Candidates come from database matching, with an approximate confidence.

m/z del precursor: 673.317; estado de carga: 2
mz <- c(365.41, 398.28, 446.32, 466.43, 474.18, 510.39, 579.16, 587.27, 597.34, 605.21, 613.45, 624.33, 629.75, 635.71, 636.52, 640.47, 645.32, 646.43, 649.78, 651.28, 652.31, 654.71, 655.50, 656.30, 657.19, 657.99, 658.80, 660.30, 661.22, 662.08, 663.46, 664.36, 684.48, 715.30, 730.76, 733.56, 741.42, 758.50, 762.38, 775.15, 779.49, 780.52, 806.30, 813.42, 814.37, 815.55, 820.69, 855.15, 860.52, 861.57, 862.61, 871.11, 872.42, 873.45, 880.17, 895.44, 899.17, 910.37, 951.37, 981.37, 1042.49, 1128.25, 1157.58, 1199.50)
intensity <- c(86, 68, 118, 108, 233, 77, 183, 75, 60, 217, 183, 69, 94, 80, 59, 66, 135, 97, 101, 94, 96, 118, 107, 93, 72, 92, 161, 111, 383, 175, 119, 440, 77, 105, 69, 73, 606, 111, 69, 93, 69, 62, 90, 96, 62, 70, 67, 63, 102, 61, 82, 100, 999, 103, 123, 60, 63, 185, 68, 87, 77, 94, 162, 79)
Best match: GMDGIMGAFTFAK - 99%
PTMs: none
Monoisotopic mass: 1344.6206 Da
Explained intensity: 41%
Precursor neutral mass: 1344.619 Da
Stretches of unproven order: G1-M2, G4-I5, F9-T10, F11-A12
Peak identities: 474.18 -> b(5), 587.27 -> b(6)-H2O, 605.21 -> b(6), 613.45 -> y(5), 664.36 -> precursor-H2O++, 684.48 -> y(6), 715.30 -> b(8)-H2O, 741.42 -> y(7), 872.42 -> y(8), 873.45 -> y(8) iso1, 981.37 -> b(10), 1042.49 -> y(10), 1157.58 -> y(11), 1199.50 -> b(12)

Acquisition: Organisms in this study: Bathymodiolus thermophilus and Bathymodiolus azoricus. Sample details: material: gill tissue. Protein cleavage by trypsin. Fragment m/z values are accurate only to about 0.5.